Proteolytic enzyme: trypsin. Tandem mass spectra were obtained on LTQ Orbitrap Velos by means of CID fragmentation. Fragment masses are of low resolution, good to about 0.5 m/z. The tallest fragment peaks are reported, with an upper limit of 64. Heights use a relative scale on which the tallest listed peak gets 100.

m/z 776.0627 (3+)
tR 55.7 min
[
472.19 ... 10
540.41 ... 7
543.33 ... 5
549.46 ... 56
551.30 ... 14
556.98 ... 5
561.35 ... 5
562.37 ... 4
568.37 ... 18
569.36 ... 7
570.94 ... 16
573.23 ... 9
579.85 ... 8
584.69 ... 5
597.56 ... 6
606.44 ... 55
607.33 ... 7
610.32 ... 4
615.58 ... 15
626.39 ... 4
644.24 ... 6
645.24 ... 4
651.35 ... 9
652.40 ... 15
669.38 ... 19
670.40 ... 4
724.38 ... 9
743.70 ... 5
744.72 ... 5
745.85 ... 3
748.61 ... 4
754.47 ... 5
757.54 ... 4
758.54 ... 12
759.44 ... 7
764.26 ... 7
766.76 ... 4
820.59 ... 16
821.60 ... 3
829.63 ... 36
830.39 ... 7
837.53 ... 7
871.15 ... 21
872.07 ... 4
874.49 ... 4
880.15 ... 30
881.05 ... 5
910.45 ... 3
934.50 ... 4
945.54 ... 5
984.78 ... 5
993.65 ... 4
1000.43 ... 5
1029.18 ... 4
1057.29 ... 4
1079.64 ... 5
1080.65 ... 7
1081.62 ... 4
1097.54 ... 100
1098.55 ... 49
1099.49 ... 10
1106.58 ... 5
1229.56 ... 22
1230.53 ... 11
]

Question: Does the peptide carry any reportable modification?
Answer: Yes. To be listed: oxidation on M11.

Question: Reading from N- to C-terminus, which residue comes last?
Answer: Lysine, written K.

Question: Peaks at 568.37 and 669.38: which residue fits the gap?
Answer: Gap: 101.01 | Match: threonine (T) | Residue mass: 101.05

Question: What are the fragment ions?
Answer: 610.32 y5 | 724.38 y6 | 837.53 y7 | 1000.43 y8 | 1097.54 y9 | 549.46 y9++ | 829.63 y15++ | 880.15 y16++ | 993.65 y18++ | 1029.18 y19++ | 568.37 b6 | 669.38 b7 | 910.45 b10 | 579.85 b12++ | 1229.56 b13 | 615.58 b13++ | 1079.64 y9-H2O | 820.59 y15-H2O++ | 871.15 y16-H2O++ | 551.30 b6-NH3 | 651.35 b7-H2O | 652.40 b7-NH3 | 570.94 b12-H2O++ | 606.44 b13-H2O++ | 569.36 b6 M+1 | 670.40 b7 M+1 | 1098.55 y9 M+1 | 1230.53 b13 M+1

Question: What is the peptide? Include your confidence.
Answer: VAVANITPGSM(+15.99)TAPYLNTQSFK
Probability: 98%
Runners-up: nothing close

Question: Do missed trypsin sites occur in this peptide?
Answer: None.

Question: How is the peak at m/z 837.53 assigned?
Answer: m/z 837.53 corresponds to y7, i.e. the last 7 residues (LNTQSFK), charge 1+.

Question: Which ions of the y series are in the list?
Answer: y5, y6, y7, y8, y9, y15, y16, y18 and y19.